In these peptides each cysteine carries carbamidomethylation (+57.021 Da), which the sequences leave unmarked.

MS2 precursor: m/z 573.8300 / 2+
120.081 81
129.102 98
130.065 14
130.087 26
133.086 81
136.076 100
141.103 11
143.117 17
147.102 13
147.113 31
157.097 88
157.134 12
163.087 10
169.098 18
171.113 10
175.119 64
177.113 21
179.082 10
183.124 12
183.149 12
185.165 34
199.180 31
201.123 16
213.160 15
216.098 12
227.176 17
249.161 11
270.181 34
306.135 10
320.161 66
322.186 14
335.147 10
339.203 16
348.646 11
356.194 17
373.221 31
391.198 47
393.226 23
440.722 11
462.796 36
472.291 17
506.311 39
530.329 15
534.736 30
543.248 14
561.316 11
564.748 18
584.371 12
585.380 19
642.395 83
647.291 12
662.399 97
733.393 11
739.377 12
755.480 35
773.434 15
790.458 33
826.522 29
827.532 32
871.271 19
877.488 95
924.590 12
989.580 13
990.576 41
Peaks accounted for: 175.119 (y1), 322.186 (y2), 393.226 (y3), 506.311 (y4), 662.399 (y6), 790.458 (y7), 877.488 (y8), 990.576 (y9), 157.097 (b1), 270.181 (b2), 773.434 (y7-NH3), 339.203 (b3-H2O), 129.102 (a1), 120.081 (immonium F)
Candidate peptides: {"[Carbamyl]-LLSQGVIAFR": 0.90}
Chemical formula: C52H87N15O14 | Calculated monoisotopic mass: 1145.6557 Da | Precursor mass error: -8.9 ppm | Share of listed intensity explained: 39% | Protein: S-phase kinase-associated protein 2 (SKP2, Q13309) | Protein positions: 155-164 | Stretches of unproven order: G5-V6

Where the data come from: Sample from Homo sapiens. Recorded for this sample: run type: fraction series; strain: HEK293; material: cells; dose: 250 µg peptide; fraction: 05. Protein digestion was performed with trypsin. Note that fragmentation was by HCD.